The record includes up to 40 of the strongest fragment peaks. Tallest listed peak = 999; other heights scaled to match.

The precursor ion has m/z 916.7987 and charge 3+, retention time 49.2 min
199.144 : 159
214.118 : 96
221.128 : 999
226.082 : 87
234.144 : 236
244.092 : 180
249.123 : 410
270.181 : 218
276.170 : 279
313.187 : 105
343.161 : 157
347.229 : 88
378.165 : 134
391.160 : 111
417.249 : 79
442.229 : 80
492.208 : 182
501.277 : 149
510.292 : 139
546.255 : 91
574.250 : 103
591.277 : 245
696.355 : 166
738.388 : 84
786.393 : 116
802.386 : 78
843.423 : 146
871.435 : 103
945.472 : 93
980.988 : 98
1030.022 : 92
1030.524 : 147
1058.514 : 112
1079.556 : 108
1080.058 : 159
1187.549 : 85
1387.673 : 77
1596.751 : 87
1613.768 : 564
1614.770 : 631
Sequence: TFENVVVAFKPESLENTFGEYISK
Reliability: 99%
Alternatives: -
Mods: none
Error: +1.8 ppm
Intensity explained: 90%
Bonds covered: 15 of 23
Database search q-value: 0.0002
Precursor neutral mass: 2747.374 Da
Peaks accounted for: 199.14 (internal VV) | 214.12 (internal NV) | 221.13 (a2) | 226.08 (internal EN-H2O) | 234.14 (y2) | 244.09 (internal EN) | 249.12 (b2) | 270.18 (internal VVA) | 276.17 (internal FK) | 313.19 (internal NVV) | 343.16 (internal ENV) | 347.23 (y3) | 378.17 (b3) | 391.16 (internal FEN) | 417.25 (internal VVAF) | 442.23 (internal ENVV) | 492.21 (b4) | 510.29 (y4) | 574.25 (b5-NH3) | 591.28 (b5) | 696.36 (y6) | 843.42 (y7) | 871.44 (y15(2+)) | 1030.02 (y18(2+)) | 1030.52 (y18(2+) M+1) | 1058.51 (y9) | 1079.56 (y19(2+)) | 1080.06 (y19(2+) M+1) | 1187.55 (y10) | 1387.67 (y12) | 1596.75 (y14-NH3) | 1613.77 (y14) | 1614.77 (y14 M+1)

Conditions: Sample details: organism: SEM1b microbial consortium (Ruminiclostridium thermocellum, Coprothermobacter proteolyticus, Methanothermobacter thermautotrophicus and others); material: cells from culture; medium: spruce cellulose medium; time: 13 h. Cleavage enzyme: trypsin. Run on Q Exactive, fragmented with HCD.